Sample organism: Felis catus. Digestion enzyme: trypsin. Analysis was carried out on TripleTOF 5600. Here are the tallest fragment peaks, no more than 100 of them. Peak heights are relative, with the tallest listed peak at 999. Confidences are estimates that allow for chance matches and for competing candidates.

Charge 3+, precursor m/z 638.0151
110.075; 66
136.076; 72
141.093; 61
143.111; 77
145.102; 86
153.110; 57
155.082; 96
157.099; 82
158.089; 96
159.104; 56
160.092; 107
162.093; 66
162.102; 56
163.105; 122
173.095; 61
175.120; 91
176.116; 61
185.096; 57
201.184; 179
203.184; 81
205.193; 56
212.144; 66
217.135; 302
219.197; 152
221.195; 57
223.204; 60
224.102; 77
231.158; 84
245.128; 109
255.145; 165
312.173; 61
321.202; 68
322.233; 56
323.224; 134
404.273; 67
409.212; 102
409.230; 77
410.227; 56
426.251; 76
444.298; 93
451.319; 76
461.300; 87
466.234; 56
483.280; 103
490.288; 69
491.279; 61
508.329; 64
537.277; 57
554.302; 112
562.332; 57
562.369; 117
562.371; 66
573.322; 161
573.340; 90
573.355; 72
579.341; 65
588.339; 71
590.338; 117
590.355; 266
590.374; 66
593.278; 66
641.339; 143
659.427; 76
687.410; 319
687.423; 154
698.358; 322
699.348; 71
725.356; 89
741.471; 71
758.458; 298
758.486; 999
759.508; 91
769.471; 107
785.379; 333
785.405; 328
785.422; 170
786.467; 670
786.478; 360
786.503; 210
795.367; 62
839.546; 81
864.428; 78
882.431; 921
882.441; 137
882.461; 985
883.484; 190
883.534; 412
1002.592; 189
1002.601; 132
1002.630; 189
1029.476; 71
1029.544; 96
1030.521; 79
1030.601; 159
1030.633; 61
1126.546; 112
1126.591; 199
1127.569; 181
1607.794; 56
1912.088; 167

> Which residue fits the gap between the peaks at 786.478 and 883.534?
Taking the difference yields 97.056, in agreement with proline (P), residue mass 97.053.

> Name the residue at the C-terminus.
Arginine, written R.

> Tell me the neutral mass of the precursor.
By the relation M = (m/z − 1.00728) × 3, M is 1911.023 Da.

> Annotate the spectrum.
y1 at 175.120 | y4 at 426.251 | y6 at 554.302 | y7 at 641.339 | y8 at 698.358 | y9 at 785.379 | y10 at 882.441 | y12 at 1126.546 | b1++ at 231.158 | b2 at 590.355 | b3 at 687.410 | b4 at 786.478 | b5 at 883.534 | b6 at 1030.601 | y2-NH3 at 255.145 | y3-NH3 at 312.173 | y4-NH3 at 409.212 | y5-NH3 at 466.234 | y6-NH3 at 537.277 | y10-H2O at 864.428 | b2-NH3 at 573.322 | a2 at 562.369 | a3 at 659.427 | a4 at 758.486 | a6 at 1002.601

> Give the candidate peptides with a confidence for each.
{"[+304.2054]-REPVPFPSGSAGPGPR": "99%"}

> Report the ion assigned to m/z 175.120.
Identity of m/z 175.120: y1 - the last residue (R), charge 1+.

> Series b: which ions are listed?
b1, b2, b3, b4, b5 and b6.

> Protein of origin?
MBD domain-containing protein (MBD2, A0ABI7XS29), residues 123 to 138.

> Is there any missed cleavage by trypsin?
Yes: after R1 (1 in all).